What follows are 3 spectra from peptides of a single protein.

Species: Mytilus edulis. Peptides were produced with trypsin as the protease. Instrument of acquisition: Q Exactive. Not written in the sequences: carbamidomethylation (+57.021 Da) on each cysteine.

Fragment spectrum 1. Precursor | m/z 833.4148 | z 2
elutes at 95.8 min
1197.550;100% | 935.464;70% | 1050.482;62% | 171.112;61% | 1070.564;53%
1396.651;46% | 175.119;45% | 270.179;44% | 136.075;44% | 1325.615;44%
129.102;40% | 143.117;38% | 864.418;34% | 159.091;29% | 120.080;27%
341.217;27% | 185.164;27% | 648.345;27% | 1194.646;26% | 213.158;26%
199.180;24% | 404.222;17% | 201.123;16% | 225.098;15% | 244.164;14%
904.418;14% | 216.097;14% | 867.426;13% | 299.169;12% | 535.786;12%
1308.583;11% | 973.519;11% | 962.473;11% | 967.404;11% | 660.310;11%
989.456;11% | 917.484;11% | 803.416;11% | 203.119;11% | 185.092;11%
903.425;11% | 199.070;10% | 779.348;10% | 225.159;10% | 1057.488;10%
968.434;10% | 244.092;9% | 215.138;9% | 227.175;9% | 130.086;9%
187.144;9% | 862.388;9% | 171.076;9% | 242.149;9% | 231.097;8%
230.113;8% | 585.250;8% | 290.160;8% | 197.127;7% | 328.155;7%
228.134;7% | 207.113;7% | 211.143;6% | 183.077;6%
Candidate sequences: {"AVVAQFDASEMITQR": 0.99}
Peak identities: 120.080 -> immonium F, 143.117 -> a2, 171.112 -> b2, 175.119 -> y1, 187.144 -> int(IT-CO), 197.127 -> int(IT-H2O), 215.138 -> int(IT), 230.113 -> int(TQ), 270.179 -> b3, 299.169 -> int(VAQ), 341.217 -> b4, 404.222 -> y3, 648.345 -> y5, 864.418 -> y7, 935.464 -> y8, 1050.482 -> y9, 1197.550 -> y10, 1308.583 -> y11-NH3, 1325.615 -> y11, 1396.651 -> y12

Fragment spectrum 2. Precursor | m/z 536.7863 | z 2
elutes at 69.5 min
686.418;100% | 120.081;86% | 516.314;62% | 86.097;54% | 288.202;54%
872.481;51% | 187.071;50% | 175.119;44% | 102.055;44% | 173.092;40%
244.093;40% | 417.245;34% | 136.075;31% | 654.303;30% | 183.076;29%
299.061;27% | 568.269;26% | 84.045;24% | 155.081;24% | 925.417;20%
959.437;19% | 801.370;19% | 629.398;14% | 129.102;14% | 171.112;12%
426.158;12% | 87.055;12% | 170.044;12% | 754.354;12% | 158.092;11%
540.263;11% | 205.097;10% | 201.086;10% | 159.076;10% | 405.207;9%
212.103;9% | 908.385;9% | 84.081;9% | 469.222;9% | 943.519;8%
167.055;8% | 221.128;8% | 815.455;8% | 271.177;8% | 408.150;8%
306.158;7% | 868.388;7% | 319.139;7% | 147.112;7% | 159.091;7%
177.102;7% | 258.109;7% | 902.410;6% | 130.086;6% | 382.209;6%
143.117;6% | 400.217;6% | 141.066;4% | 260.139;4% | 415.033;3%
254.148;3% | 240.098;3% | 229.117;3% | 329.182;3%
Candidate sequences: {"EAGEGLVELR": 0.99}
Peak identities: 84.045 -> immonium E-H2O, 86.097 -> immonium L/I, 102.055 -> a1, 158.092 -> y1-NH3, 159.076 -> int(GE-CO), 173.092 -> a2, 175.119 -> y1, 183.076 -> b2-H2O, 187.071 -> int(GE), 201.086 -> b2, 229.117 -> int(VE), 240.098 -> b3-H2O, 244.093 -> int(GEG), 258.109 -> b3, 271.177 -> y2-NH3, 288.202 -> y2, 400.217 -> y3-NH3, 417.245 -> y3, 426.158 -> b5-H2O, 516.314 -> y4, 629.398 -> y5, 686.418 -> y6, 815.455 -> y7, 872.481 -> y8, 943.519 -> y9
Likely co-fragmented peptide: LGTFNAYMR/2 at m/z 536.77, with 171.112 -> b2, 306.158 -> y2, 469.222 -> y3, 654.303 -> y5, 801.370 -> y6, 959.437 -> y8

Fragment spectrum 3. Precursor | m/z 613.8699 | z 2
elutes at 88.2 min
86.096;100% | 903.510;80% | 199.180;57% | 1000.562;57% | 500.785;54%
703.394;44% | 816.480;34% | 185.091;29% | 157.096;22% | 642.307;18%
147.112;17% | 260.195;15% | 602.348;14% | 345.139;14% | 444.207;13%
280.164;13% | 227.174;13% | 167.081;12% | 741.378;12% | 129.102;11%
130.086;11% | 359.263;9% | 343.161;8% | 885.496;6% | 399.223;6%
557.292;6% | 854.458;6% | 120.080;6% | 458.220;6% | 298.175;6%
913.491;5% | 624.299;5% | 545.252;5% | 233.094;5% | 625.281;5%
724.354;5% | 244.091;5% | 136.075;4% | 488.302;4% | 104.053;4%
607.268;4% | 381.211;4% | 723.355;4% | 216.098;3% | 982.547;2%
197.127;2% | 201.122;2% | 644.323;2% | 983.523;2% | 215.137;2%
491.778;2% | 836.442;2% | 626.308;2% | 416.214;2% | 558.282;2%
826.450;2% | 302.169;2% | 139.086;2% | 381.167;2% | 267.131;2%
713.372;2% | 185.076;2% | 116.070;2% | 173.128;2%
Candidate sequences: {"ILPSITNEVLK": 0.99}
Peak identities: 86.096 -> immonium L/I, 129.102 -> y1-H2O, 130.086 -> y1-NH3, 147.112 -> y1, 157.096 -> int(PS-CO), 167.081 -> int(PS-H2O), 173.128 -> int(SI-CO), 185.091 -> int(PS), 197.127 -> int(IT-H2O), 199.180 -> a2, 201.122 -> int(SI), 215.137 -> int(IT), 216.098 -> int(TN), 227.174 -> b2, 244.091 -> int(NE), 260.195 -> y2, 280.164 -> int(LPS-H2O), 298.175 -> int(LPS), 302.169 -> int(SIT), 343.161 -> int(NEV), 345.139 -> int(TNE), 359.263 -> y3, 399.223 -> int(PSIT), 416.214 -> int(SITN), 444.207 -> int(TNEV), 458.220 -> int(ITNE), 488.302 -> y4, 491.778 -> y9-H2O++, 500.785 -> y9++, 602.348 -> y5, 642.307 -> int(PSITNE), 703.394 -> y6, 816.480 -> y7, 885.496 -> y8-H2O, 903.510 -> y8, 982.547 -> y9-H2O, 1000.562 -> y9

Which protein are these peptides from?
Prohibitin (MEDL_50108, A0A8S3U687).

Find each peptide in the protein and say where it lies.
ILPSITNEVLK (116-126), AVVAQFDASEMITQR (127-141), EAGEGLVELR (213-222).

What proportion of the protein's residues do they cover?
Sequence coverage is 14% (36 of 255 residues).